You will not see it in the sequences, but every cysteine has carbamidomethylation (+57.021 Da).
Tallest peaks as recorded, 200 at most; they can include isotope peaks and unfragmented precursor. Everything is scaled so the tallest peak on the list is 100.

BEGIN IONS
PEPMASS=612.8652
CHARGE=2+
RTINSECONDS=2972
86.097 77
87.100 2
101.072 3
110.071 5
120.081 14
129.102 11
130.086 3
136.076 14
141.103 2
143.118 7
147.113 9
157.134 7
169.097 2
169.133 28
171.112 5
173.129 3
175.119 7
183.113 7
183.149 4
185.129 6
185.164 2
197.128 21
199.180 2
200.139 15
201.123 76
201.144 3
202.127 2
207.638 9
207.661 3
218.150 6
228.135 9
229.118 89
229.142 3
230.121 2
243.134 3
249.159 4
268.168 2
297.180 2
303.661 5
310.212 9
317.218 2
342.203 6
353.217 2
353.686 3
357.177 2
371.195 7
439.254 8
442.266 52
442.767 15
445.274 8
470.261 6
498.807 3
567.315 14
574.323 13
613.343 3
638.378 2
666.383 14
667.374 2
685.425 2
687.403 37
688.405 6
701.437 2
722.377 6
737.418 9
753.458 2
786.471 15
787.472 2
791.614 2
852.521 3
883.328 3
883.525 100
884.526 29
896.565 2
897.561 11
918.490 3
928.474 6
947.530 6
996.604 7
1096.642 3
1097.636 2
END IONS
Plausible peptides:
1) DLLPVLEQVAK, 99%
Mods: none
Formula: C56H97N13O17
Cleavages seen: 9 of 10
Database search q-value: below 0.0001
Neutral mass: 1223.716 Da
Residues the ladder does not order: D1-L2
Matched peaks: 86.097 imm L/I, 87.100 imm L/I isotope, 101.072 imm Q, 129.102 y1-H2O, 130.086 y1-NH3, 143.118 internal-VA-CO, 147.113 y1, 169.133 internal-PV-CO, 171.112 internal-VA, 197.128 internal-PV, 200.139 y2-H2O, 201.123 a2, 201.144 y2-H2O isotope, 202.127 a2 isotope, 218.150 y2, 228.135 internal-QV, 229.118 b2, 230.121 b2 isotope, 243.134 internal-LE, 310.212 internal-LPV, 317.218 y3, 342.203 b3, 357.177 internal-EQV, 371.195 internal-LEQ, 439.254 b4, 442.266 y8 2+, 442.767 y8 2+ isotope, 445.274 y4, 470.261 internal-VLEQ, 498.807 y9 2+, 567.315 internal-PVLEQ, 574.323 y5, 666.383 internal-PVLEQV, 687.403 y6, 688.405 y6 isotope, 786.471 y7, 787.472 y7 isotope, 883.525 y8, 884.526 y8 isotope, 996.604 y9

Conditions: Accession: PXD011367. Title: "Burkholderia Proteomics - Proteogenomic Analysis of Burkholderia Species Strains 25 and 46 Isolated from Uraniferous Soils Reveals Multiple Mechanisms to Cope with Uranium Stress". The origin of the sample is Burkholderia sp. H5.7(2011). The sample: strain: SRS-46; genome: SAMN08567954; material: cells; treatment: uranyl nitrate; dose: 1000 µM uranium; time: 1 day; medium: 4 M medium with 0.04% yeast extract. The digestion used trypsin. Note that the instrument was Q Exactive.